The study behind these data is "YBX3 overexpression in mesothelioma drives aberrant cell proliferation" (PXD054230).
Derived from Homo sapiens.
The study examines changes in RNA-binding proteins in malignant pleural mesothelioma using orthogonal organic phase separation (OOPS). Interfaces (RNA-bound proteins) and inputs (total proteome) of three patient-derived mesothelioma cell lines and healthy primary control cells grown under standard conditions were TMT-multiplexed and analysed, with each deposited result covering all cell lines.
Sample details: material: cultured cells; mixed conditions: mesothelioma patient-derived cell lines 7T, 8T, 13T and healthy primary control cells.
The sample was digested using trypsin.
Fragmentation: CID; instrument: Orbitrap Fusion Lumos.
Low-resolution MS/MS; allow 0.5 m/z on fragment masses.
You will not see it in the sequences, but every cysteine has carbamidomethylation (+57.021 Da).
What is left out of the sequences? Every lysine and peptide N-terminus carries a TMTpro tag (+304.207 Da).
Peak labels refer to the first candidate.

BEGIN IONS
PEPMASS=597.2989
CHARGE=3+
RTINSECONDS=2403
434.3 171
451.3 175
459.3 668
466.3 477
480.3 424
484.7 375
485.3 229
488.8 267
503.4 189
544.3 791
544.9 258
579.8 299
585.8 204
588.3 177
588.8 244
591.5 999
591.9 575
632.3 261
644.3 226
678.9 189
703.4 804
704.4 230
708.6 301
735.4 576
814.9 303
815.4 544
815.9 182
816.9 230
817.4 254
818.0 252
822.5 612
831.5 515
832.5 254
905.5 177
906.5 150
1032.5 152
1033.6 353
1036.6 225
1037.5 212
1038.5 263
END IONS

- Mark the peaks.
  434.3 -> b1, 480.3 -> b5²⁺, 484.7 -> y8²⁺, 503.4 -> y4, 544.3 -> b6²⁺, 579.8 -> b7²⁺, 591.5 -> precursor-H2O³⁺, 632.3 -> y5, 644.3 -> b8²⁺, 678.9 -> y11²⁺, 703.4 -> y6, 704.4 -> y6 13C, 708.6 -> b9²⁺, 822.5 -> b4, 831.5 -> y7, 832.5 -> y7 13C

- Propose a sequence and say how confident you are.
  EICDHQAEQLSR 0.99